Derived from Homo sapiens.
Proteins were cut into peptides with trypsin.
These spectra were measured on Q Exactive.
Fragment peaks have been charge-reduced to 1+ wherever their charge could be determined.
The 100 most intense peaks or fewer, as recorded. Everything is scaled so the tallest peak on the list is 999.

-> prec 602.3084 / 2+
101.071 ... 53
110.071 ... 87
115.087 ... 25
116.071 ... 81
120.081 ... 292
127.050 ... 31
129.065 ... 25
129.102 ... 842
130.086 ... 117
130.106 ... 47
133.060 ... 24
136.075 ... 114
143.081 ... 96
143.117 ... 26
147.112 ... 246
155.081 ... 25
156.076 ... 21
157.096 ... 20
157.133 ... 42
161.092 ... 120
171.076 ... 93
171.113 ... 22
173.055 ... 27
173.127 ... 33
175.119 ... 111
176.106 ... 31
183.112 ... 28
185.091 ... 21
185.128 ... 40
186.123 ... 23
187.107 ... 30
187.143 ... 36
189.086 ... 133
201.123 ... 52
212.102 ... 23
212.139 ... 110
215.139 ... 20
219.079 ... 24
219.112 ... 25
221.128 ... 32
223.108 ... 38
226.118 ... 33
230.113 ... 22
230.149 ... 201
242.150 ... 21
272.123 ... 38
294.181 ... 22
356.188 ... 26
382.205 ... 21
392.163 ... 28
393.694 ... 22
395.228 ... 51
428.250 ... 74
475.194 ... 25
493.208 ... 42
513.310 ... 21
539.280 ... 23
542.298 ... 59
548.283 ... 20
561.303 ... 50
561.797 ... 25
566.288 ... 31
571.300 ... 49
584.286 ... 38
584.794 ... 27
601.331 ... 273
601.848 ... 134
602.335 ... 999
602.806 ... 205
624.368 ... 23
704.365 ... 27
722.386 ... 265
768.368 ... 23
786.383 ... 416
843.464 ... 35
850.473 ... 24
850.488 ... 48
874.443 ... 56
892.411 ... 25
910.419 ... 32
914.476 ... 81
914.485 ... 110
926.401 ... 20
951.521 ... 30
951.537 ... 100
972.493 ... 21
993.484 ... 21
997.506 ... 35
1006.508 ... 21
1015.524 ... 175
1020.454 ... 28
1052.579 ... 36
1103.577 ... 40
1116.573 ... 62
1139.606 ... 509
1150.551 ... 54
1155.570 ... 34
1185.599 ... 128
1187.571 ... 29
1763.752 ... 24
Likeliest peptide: STTKPM[Oxidation]FTFK
Chance of being right: 0.99
Elemental formula: C55H86N12O16S
Cleavages seen: 8 of 9
Protein match: Synaptopodin-2 (SYNPO2, Q9UMS6)
Position in protein: 691-700
Taxon: Homo sapiens
Neutral mass: 1202.602 Da
Stretches of unproven order: P5-M6
Peak annotations: 120.081 -> imm(F); 129.102 -> y1-H2O; 130.086 -> y1-NH3; 130.106 -> y1-H2O iso1; 147.112 -> y1; 161.092 -> a2; 171.076 -> b2-H2O; 189.086 -> b2; 272.123 -> b3-H2O; 294.181 -> y2; 392.163 -> int PM[Oxidation]F; 393.694 -> y6^2+; 395.228 -> y3; 428.250 -> int TTKP; 493.208 -> int PM[Oxidation]FT; 542.298 -> y4; 722.386 -> y6-CH4SO; 768.368 -> y6-H2O; 786.383 -> y6; 850.473 -> y7-CH4SO; 892.411 -> b8-H2O; 914.485 -> y7; 951.521 -> y8-CH4SO; 997.506 -> y8-H2O; 1015.524 -> y8; 1052.579 -> y9-CH4SO; 1116.573 -> y9